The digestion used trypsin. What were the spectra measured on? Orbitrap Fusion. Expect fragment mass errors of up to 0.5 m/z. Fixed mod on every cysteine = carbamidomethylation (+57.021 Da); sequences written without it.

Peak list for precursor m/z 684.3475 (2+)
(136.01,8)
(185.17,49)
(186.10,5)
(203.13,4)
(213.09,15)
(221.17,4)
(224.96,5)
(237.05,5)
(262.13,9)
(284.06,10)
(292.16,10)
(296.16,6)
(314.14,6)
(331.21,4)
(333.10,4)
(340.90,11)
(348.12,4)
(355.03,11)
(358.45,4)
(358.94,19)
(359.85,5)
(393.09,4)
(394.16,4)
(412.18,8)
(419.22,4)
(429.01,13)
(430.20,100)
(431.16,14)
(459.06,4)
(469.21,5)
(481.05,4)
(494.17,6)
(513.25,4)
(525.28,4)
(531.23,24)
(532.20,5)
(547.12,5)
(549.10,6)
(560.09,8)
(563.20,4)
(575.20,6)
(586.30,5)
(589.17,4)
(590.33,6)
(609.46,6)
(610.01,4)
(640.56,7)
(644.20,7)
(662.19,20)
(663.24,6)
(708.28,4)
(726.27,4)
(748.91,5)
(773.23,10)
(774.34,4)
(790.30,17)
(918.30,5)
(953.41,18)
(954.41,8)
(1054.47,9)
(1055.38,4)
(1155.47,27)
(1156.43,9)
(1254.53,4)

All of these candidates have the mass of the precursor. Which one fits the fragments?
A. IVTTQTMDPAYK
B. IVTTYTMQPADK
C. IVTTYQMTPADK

Candidate C.

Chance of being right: 0.99
Explained peaks: y4 (430.20) | a2 (185.17) | y10 (1155.47) | y5 (531.23) | y6 (662.19) | y8 (953.41) | y7 (790.30) | b2 (213.09) | y4 13C (431.16) | y7-NH3 (773.23) | y2 (262.13) | y10 13C (1156.43) | y9 (1054.47) | Imm-Y (136.01) | y4-H2O (412.18) | y8 13C (954.41) | y6-H2O (644.20) | b3 (314.14) | y6 13C (663.24) | b3-H2O (296.16) | y5 13C (532.20) | y7-NH3 13C (774.34) | y5-H2O (513.25) | y3 (333.10) | y11 (1254.53) | y9 13C (1055.38)